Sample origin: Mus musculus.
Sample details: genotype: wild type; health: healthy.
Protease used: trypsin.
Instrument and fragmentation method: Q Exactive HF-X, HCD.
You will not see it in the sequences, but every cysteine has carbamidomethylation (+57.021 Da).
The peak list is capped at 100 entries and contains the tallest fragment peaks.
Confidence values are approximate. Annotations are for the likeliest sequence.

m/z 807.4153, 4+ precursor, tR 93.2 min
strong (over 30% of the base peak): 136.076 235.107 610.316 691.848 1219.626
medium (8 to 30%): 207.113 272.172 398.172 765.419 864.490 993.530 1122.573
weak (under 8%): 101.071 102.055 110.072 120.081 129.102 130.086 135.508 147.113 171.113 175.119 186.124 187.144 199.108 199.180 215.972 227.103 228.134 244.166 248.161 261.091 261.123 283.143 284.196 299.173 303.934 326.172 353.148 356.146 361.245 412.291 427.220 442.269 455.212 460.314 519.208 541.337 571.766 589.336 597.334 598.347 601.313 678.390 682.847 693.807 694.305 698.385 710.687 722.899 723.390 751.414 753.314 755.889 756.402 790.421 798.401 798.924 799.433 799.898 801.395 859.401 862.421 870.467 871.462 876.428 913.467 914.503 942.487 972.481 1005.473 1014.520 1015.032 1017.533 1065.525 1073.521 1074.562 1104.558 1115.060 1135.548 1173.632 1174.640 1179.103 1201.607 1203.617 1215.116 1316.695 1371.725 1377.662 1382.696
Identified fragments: [(175.119, "y1 +R"), (272.172, "y2 +P"), (597.334, "y5 +PLD"), (299.173, "y5^2"), (698.385, "y6 +T"), (799.433, "y7 +T"), (870.467, "y8 +A"), (993.530, "y17^2"), (571.766, "b11^2"), (755.889, "b14^2 +VLR"), (942.487, "b17^2 +PLY"), (1065.525, "b19^2 +MD"), (710.687, "b19^3"), (1115.060, "b20^2 +V"), (1179.103, "b21^2 +Q"), (427.220, "y8-NH3^2"), (801.395, "y14-H2O^2"), (101.071, "immonium Q"), (102.055, "immonium E"), (110.072, "immonium H"), (136.076, "immonium Y")]
Best candidate: PHSPVHSEAEAVLRPLYMDVQATTPLDPR
Assignment confidence: high, 90%
Mods: none | Elemental formula: C142H224N40O44S | Explained intensity: 20% | Bond coverage: 12 of 28 | Protein's organism: Mus musculus | Measured neutral mass: 3225.632 Da | Order not fixed by the main ion series: P1-A11, L13-R14, P15-Y17, M18-D19, P25-D27